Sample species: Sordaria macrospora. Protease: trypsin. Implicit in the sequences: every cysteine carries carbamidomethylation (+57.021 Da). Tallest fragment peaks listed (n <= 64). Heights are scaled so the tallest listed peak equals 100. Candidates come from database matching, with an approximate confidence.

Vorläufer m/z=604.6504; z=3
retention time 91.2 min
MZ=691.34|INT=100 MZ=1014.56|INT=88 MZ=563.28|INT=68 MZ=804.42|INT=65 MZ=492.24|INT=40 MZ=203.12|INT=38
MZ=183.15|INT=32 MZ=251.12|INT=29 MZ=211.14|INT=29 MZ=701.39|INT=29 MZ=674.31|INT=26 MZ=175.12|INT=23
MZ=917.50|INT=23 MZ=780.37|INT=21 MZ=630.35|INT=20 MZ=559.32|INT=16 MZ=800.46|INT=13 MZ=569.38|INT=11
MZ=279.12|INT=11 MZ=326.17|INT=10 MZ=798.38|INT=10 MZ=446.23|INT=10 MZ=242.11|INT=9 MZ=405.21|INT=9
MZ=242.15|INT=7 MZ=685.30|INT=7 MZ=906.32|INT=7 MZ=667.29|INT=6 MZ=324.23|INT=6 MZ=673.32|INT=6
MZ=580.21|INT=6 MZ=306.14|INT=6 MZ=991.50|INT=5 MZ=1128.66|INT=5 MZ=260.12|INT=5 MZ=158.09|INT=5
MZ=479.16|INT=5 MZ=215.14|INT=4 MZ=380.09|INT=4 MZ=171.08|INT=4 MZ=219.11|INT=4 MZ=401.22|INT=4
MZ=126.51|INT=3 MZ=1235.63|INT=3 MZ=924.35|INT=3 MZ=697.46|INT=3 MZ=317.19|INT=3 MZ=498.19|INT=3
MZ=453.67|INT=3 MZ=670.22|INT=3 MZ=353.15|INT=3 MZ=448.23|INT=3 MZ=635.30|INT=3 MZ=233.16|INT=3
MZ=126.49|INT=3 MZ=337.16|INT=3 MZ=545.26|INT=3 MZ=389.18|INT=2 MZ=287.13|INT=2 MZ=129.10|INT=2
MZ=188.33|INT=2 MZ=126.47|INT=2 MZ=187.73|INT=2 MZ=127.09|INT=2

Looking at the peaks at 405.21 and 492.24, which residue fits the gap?
Here the gap is 87.03, a match for serine (S) with its residue mass of 87.03.

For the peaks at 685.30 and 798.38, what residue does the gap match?
The gap equals 113.08 and corresponds to leucine or isoleucine (L/I), which has a residue mass of 113.08.

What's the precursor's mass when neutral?
The value is 1810.929 Da, the product of (m/z − 1.00728) and 3.

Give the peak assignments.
{"158.09": "y(1)-NH3", "175.12": "y(1)", "183.15": "internal LP-CO", "211.14": "internal LP", "219.11": "internal AF", "242.11": "internal TSA-H2O", "242.15": "internal LQ", "251.12": "a(2)", "260.12": "internal TSA", "279.12": "b(2)", "287.13": "y(2)-NH3", "306.14": "internal SAF", "324.23": "internal LPL", "337.16": "y(6)-H2O++", "405.21": "y(3)", "492.24": "y(4)", "563.28": "y(5)", "667.29": "b(6)-H2O", "673.32": "y(6)-H2O", "674.31": "y(6)-NH3", "685.30": "b(6)", "691.34": "y(6)", "780.37": "b(7)-H2O", "798.38": "b(7)", "804.42": "y(7)", "917.50": "y(8)", "1014.56": "y(9)"}

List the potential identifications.
- FMTSAFLPLLQASTER 99%

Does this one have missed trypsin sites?
None present.

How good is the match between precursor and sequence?
The error is +0.3 ppm relative to the theoretical m/z of 604.6502.

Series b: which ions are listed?
b2, b6 and b7.